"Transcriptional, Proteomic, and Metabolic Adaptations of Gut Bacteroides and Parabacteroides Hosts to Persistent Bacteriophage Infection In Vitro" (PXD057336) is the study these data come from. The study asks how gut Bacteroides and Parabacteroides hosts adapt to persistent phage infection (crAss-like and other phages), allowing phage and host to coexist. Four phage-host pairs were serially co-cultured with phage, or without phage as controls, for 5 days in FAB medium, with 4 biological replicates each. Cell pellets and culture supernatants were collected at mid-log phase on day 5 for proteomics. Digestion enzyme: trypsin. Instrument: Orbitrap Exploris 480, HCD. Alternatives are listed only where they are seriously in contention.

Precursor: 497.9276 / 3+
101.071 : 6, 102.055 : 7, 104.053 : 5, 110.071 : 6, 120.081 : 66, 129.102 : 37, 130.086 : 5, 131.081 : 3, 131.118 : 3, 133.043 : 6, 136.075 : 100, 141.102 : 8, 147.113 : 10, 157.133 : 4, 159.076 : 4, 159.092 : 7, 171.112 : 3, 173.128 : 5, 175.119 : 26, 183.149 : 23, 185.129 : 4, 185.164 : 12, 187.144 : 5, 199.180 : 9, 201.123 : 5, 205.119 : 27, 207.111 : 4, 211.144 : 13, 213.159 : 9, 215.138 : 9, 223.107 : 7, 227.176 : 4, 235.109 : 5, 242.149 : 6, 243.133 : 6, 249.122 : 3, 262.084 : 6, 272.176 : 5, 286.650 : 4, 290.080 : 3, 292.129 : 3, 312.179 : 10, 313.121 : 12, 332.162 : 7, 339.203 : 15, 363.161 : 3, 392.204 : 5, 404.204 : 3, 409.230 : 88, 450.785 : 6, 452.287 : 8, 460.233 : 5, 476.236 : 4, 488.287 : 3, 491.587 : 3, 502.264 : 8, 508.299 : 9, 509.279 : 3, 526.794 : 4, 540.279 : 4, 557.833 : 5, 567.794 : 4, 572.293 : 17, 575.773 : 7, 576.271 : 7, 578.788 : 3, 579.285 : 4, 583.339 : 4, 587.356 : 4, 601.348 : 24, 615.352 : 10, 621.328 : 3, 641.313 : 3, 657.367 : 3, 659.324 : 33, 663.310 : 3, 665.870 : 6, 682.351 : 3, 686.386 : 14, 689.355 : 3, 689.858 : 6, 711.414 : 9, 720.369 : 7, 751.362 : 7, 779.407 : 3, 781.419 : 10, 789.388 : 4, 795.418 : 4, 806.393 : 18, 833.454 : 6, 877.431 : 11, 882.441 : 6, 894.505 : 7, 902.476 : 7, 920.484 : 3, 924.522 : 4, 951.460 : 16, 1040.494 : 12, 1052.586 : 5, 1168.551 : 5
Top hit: LPIQYAFSYPHR, high, 99%
Modified residues: none; Elemental formula: C72H102N18O17; Share of listed intensity explained: 59%; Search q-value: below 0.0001; Taxon: Bacteroides intestinalis; Observed mass: 1490.761 Da
Interpreted peaks: 101.07 (imm(Q)); 110.07 (imm(H)); 120.08 (imm(F)); 136.08 (imm(Y)); 175.12 (y1); 183.15 (a2); 205.12 (y3++); 207.11 (int YA-CO); 211.14 (b2); 235.11 (int YA); 242.15 (int IQ); 286.65 (y4++); 292.13 (int QY); 312.18 (y2); 339.20 (int PIQ); 392.20 (y3-NH3); 409.23 (y3); 452.29 (b4); 460.23 (y11+++); 502.26 (int PIQY); 572.29 (y4); 575.77 (y9-H2O++); 576.27 (y9-NH3++); 587.36 (a5); 615.35 (b5); 659.32 (y5); 686.39 (b6); 720.37 (int PIQYAF); 806.39 (y6); 833.45 (b7); 877.43 (y7); 902.48 (b8-H2O); 920.48 (b8); 1040.49 (y8); 1168.55 (y9)